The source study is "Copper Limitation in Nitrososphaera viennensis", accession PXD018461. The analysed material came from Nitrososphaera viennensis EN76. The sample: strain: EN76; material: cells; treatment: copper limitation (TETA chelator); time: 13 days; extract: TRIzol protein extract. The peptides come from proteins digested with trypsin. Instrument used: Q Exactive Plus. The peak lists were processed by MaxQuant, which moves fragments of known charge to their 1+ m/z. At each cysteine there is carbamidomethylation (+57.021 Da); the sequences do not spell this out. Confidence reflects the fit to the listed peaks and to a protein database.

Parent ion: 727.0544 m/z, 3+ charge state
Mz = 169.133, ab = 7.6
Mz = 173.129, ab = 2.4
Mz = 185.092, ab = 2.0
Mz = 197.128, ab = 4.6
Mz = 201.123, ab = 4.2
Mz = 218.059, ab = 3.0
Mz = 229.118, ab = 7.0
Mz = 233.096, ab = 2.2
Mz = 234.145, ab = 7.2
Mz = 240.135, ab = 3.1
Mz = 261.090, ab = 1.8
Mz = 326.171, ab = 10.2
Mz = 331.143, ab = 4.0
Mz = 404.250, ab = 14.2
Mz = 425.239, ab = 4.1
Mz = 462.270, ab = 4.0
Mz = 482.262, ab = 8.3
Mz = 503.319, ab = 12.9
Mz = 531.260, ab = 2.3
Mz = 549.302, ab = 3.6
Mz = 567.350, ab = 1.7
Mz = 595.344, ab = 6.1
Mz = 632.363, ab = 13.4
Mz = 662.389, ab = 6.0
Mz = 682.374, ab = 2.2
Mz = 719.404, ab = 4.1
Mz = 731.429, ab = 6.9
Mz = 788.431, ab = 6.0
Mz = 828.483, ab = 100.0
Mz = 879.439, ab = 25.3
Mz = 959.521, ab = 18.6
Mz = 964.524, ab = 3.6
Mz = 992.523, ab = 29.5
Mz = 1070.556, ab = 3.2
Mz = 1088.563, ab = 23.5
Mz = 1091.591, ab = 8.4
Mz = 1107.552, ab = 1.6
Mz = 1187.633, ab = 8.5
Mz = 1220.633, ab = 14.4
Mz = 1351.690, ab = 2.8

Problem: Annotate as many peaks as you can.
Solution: 234.145 = y2 +SK, 404.250 = y4 +GI, 503.319 = y5 +V, 632.363 = y6 +E, 731.429 = y7 +V, 828.483 = y8 +P, 959.521 = y9 +M, 1088.563 = y10 +E, 1187.633 = y11 +V, 462.270 = b4, 549.302 = b5 +S, 662.389 = b6 +I, 719.404 = b7 +G, 879.439 = b8 +C, 992.523 = b9 +I, 1091.591 = b10 +V, 1220.633 = b11 +E, 1070.556 = y10-H2O, 964.524 = a9, 169.133 = int(PV-CO), 173.129 = int(IS-CO), 197.128 = int(PV), 201.123 = int(IS), 218.059 = int(GC), 229.118 = int(VE), 233.096 = int(EM-CO), 261.090 = int(EM), 326.171 = int(PVE), 331.143 = int(IGC), 425.239 = int(PVEV), 482.262 = int(PVEVG), 595.344 = int(PVEVGI)

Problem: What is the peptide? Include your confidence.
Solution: KYGISIGCIVEMPVEVGISK
Probability correct: 99%

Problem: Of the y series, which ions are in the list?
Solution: y2, y4, y5, y6, y7, y8, y9, y10 and y11.

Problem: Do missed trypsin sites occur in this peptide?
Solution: 1, C-terminal to K1.